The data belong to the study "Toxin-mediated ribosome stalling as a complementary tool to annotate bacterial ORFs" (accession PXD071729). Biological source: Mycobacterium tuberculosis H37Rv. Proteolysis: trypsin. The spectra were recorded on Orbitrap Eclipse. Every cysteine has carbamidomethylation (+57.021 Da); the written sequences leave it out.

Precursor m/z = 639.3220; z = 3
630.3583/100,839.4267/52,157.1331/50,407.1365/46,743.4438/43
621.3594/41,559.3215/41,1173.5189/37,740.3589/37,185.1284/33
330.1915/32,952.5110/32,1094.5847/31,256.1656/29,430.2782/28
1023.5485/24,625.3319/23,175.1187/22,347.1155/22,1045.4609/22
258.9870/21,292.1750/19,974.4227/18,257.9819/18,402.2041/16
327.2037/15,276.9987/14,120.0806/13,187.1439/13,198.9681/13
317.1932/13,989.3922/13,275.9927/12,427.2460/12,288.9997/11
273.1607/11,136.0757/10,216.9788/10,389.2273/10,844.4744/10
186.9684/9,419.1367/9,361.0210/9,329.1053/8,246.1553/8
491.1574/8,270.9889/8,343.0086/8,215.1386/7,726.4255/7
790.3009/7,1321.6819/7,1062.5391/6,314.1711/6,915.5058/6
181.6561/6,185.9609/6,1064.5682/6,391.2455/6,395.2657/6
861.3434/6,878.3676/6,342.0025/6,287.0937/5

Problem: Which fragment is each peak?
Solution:
y1 +R 175.1187
y2 +A 246.1553
y3 +A 317.1932
y4 +L 430.2782
y5 +E 559.3215
y6 +A 630.3583
y7 +I 743.4438
y12 1321.6819
b2 +AL 185.1284
b9 974.4227
b10 +A 1045.4609
b11 +Q 1173.5189
y8-H2O^2 427.2460
a2 157.1331
internal IAE 314.1711
imm. Y 136.0757

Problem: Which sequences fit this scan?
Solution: ALSEGHTYDAQIAELAAR (very high)
Another precursor seems to contribute: ALAALVDYTVSR (2+, m/z 639.86): b3 256.1656, b4 327.2037, y5 625.3319, y6 740.3589, y7 839.4267, y8 952.5110, y9 1023.5485, y10 1094.5847